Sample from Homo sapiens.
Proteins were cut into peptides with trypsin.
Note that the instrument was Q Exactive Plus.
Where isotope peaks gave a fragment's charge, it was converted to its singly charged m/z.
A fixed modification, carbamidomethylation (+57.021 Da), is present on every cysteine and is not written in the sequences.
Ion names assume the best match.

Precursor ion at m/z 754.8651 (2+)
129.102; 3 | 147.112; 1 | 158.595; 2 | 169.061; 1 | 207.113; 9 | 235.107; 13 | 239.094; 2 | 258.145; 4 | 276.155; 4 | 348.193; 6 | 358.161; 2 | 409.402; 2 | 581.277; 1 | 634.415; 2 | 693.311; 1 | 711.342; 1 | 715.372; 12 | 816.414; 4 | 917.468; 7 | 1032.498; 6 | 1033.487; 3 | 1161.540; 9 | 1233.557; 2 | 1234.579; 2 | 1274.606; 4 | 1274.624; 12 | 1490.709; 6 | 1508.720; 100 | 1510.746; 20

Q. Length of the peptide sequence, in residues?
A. 13 residues in total.

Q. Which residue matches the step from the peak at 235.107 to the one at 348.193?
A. Difference 113.086, in line with leucine or isoleucine (L/I) (residue mass 113.084).

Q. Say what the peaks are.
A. 129.102 = y1-H2O, 147.112 = y1, 207.113 = a2, 235.107 = b2, 258.145 = y2-H2O, 276.155 = y2, 348.193 = b3, 358.161 = internal-LED, 581.277 = y10++, 693.311 = b6, 711.342 = y12++, 715.372 = y6, 816.414 = y7, 917.468 = y8, 1032.498 = y9, 1161.540 = y10, 1233.557 = b11, 1274.624 = y11, 1508.720 = p

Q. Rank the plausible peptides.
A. SFLEDTTPARDEK (firm)

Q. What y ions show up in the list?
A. y1, y2, y6, y7, y8, y9, y10, y11 and y12.